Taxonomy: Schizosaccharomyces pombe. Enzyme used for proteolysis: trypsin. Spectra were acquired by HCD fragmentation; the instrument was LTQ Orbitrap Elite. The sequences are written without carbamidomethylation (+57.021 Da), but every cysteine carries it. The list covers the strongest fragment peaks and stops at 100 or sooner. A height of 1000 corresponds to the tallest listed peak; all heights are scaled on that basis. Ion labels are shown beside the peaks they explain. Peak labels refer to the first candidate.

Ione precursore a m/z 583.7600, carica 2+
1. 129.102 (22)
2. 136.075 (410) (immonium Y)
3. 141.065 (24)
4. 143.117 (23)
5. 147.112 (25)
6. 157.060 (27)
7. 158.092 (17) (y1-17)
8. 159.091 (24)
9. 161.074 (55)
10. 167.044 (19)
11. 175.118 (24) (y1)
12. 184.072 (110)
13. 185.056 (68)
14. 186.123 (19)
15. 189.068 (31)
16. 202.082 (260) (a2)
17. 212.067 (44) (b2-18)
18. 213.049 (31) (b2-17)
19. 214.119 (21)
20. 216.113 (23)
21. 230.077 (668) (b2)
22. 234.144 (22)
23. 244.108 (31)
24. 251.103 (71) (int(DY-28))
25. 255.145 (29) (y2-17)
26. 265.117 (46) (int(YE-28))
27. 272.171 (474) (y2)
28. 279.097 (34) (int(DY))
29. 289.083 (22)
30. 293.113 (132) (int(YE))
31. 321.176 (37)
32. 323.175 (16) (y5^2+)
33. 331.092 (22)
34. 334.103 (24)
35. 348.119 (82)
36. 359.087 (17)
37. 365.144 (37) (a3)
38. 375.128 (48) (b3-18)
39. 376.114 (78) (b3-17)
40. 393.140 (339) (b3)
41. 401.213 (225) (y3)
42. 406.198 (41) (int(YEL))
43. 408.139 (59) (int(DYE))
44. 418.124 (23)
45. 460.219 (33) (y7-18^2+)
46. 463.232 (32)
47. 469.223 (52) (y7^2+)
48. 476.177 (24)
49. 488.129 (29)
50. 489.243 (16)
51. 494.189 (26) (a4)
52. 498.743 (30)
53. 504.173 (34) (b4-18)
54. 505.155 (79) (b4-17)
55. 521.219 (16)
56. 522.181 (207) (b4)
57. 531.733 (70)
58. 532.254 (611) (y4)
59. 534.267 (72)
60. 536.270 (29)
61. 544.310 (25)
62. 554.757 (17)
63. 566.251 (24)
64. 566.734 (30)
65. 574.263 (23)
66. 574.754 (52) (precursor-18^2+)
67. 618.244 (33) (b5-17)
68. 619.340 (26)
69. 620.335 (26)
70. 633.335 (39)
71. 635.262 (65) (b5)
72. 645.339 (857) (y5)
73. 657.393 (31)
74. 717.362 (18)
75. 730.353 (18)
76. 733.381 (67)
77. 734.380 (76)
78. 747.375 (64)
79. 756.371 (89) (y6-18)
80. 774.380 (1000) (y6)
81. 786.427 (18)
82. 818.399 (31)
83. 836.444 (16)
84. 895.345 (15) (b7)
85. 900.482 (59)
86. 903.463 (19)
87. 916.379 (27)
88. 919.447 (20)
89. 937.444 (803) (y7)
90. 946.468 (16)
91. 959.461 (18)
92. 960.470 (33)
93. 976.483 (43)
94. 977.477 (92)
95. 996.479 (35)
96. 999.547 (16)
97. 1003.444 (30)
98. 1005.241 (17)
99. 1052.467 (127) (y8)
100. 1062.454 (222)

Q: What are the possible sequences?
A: NDYELMEPR
How sure: 0.99

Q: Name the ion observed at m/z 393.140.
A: You are looking at b3 at m/z 393.140, which corresponds to the first 3 residues (NDY), charge 1+.

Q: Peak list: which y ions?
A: y1, y2, y3, y4, y5, y6, y7 and y8.

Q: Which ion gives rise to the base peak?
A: The identity of the m/z 774.380 peak is y6: the last 6 residues (ELMEPR), charge 1+.